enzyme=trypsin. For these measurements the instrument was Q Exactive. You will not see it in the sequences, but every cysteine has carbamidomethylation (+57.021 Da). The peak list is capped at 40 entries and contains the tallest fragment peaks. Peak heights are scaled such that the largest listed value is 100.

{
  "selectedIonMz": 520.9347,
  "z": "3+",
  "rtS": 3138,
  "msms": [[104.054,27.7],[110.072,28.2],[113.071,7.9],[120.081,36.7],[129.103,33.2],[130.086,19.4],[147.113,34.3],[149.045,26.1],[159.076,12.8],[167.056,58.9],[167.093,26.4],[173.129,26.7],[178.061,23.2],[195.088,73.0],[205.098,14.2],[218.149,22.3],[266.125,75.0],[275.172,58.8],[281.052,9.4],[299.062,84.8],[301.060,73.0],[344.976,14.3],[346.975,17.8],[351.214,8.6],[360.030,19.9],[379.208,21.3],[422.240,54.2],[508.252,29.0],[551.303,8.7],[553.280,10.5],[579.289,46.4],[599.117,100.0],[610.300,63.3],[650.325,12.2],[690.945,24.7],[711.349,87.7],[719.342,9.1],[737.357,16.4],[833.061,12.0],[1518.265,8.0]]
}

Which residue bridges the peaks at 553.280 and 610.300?
Delta = 57.020; match: glycine (G) (residue mass 57.021).

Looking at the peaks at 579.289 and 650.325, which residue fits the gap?
Observed 71.036, residue mass 71.037, matched to alanine (A).

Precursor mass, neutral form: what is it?
Multiplying (m/z − 1.00728) by 3 gives a neutral mass of 1559.782 Da.

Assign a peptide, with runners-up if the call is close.
1. GHAIEAASLTGMFGAK: 0.99

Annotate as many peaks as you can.
y1 = 147.113, y2 = 218.149, y3 = 275.172, y4 = 422.240, y5 = 553.280, y6 = 610.300, y7 = 711.349, b2 = 195.088, b3 = 266.125, b4 = 379.208, b5 = 508.252, b6 = 579.289, b7 = 650.325, b8 = 737.357, y1-H2O = 129.103, y1-NH3 = 130.086, b8-H2O = 719.342, a2 = 167.093, a4 = 351.214, int AS = 159.076, int FG = 205.098, immonium M = 104.054, immonium H = 110.072, immonium F = 120.081

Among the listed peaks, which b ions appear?
b2, b3, b4, b5, b6, b7 and b8.

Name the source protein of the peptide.
YbhB/YbcL family Raf kinase inhibitor-like protein (HMPREF9195_00581, A0AA87NSX6, Treponema medium), residues 169 to 184.